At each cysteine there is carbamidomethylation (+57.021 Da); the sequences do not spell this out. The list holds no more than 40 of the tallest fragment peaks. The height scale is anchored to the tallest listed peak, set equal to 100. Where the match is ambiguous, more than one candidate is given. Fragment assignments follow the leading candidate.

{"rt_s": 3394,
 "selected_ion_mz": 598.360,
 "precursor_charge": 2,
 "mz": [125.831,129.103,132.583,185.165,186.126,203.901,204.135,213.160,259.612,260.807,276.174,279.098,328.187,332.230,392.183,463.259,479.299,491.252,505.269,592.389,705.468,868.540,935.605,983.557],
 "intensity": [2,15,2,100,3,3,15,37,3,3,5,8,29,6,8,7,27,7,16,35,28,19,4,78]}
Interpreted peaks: 204.135 y2 +GK; 332.230 y3 +K; 479.299 y4 +F; 592.389 y5 +L; 705.468 y6 +I; 983.557 y8 +DY; 213.160 b2 +LV; 328.187 b3 +D; 491.252 b4 +Y; 129.103 y1-H2O; 186.126 y2-H2O; 185.165 a2; 463.259 a4; 276.174 internal FK; 279.098 internal DY; 392.183 internal DYI; 505.269 internal DYIL
Proposed peptide: LVDYILFKGK (very strong, 99%)
Modified residues: none | Chemical formula: C59H94N12O14 | Backbone bonds with an ion: 7 of 9 | Protein: Protein Z-dependent protease inhibitor (SERPINA10, Q9UK55) | Neutral mass: 1194.705 Da | Order not shown by the fragments: L1-V2, G9-K10

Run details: Sample: Homo sapiens. Tandem mass spectra were obtained by HCD.